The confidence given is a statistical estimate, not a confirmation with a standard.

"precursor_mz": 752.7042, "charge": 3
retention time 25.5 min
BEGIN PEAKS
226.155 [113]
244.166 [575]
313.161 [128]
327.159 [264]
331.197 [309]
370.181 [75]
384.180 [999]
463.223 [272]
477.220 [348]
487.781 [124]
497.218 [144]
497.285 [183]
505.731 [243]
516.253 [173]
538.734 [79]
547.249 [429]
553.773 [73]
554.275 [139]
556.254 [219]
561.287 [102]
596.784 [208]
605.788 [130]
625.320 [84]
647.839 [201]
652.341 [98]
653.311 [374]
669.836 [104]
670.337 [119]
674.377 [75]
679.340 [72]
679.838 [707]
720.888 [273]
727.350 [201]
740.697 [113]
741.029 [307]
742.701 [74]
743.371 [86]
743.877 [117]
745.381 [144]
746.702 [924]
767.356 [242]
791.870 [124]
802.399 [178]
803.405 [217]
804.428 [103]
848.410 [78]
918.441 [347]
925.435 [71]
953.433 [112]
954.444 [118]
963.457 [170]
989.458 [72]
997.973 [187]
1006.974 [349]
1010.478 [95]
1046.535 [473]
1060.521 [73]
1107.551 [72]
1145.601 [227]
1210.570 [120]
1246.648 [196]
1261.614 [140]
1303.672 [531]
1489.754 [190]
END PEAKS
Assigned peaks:
| m/z | ion |
|---|---|
| 226.155 | y2-H2O |
| 244.166 | y2 |
| 327.159 | b7²⁺ |
| 331.197 | y3 |
| 384.180 | b8²⁺ |
| 477.220 | b9²⁺ |
| 497.218 | b10-NH3²⁺ |
| 505.731 | b10²⁺ |
| 516.253 | b6 |
| 547.249 | b11-H2O²⁺ |
| 556.254 | b11²⁺ |
| 561.287 | y5 |
| 596.784 | b12-H2O²⁺ |
| 605.788 | b12²⁺ |
| 625.320 | a7 |
| 652.341 | y12²⁺ |
| 653.311 | b7 |
| 669.836 | b13²⁺ |
| 670.337 | b13²⁺ 13C |
| 674.377 | y6 |
| 727.350 | b14²⁺ |
| 745.381 | y13²⁺ |
| 746.702 | precursor-H2O³⁺ |
| 767.356 | b8 |
| 791.870 | b15²⁺ |
| 802.399 | y14²⁺ |
| 848.410 | b16²⁺ |
| 918.441 | y8 |
| 925.435 | a9 |
| 953.433 | b9 |
| 954.444 | b18-H2O²⁺ |
| 963.457 | b18²⁺ |
| 997.973 | b19-H2O²⁺ |
| 1006.974 | b19²⁺ |
| 1046.535 | y9 |
| 1145.601 | y10 |
| 1210.570 | b12 |
| 1246.648 | y11 |
| 1303.672 | y12 |
| 1489.754 | y13 |
Suggested sequence: R[Methyl]GGSGSHNWGTVKDELTESPK
Confidence: almost certain, 99%
Mods: methylation on R1
Elemental formula: C95H150N30O34
Precursor mass error: -1.0 ppm
Intensity explained: 73%
Bonds covered: 13 of 20
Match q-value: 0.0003
Residues the ladder does not order: R1-S6, T17-E18, P20-K21

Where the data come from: Sampled organism(s): Homo sapiens. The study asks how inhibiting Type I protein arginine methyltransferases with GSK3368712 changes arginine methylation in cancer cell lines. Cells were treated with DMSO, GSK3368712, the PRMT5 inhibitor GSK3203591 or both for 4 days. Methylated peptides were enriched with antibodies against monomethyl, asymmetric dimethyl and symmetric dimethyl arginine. Digestion: trypsin. Fragmentation | HCD.